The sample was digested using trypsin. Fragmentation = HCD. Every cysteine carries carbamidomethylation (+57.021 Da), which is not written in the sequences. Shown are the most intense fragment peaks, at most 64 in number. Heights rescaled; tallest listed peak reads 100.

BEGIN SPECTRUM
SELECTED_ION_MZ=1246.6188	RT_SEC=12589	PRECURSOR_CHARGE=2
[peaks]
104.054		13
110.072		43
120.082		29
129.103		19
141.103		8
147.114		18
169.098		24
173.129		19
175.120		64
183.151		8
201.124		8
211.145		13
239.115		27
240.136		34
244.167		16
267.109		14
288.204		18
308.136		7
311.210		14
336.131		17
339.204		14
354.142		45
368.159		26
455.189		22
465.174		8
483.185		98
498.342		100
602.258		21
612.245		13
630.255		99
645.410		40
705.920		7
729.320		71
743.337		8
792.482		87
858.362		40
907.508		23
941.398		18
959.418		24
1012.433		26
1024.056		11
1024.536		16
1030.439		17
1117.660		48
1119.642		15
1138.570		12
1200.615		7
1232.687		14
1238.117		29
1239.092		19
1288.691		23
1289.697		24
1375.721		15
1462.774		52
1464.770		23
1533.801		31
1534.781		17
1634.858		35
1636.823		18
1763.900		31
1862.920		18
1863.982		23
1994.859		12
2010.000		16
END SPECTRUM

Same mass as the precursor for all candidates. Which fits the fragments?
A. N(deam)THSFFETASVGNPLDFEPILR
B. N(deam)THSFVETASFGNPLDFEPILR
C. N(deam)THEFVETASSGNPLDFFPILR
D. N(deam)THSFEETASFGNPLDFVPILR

The peptide is N(deam)THEFVETASSGNPLDFFPILR (C). b and y ion matches: 6 for A, 6 for B, 22 for C and 6 for D.

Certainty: near certain
Explained peaks:
110.072 → H immonium
120.082 → F immonium
175.120 → y1
183.151 → int(PL-CO)
211.145 → int(PL)
239.115 → int(TH)
267.109 → int(HE)
288.204 → y2
336.131 → b3-H2O
354.142 → b3
368.159 → int(THE)
455.189 → a4
465.174 → b4-H2O
483.185 → b4
498.342 → y4
602.258 → a5
612.245 → b5-H2O
630.255 → b5
645.410 → y5
729.320 → b6
792.482 → y6
858.362 → b7
907.508 → y7
941.398 → b8-H2O
959.418 → b8
1012.433 → b9-H2O
1030.439 → b9
1117.660 → y9
1138.570 → y20 2+
1238.117 → prec-NH3 2+
1288.691 → y11
1289.697 → y11 iso1
1375.721 → y12
1462.774 → y13
1533.801 → y14
1634.858 → y15
1763.900 → y16
1994.859 → b18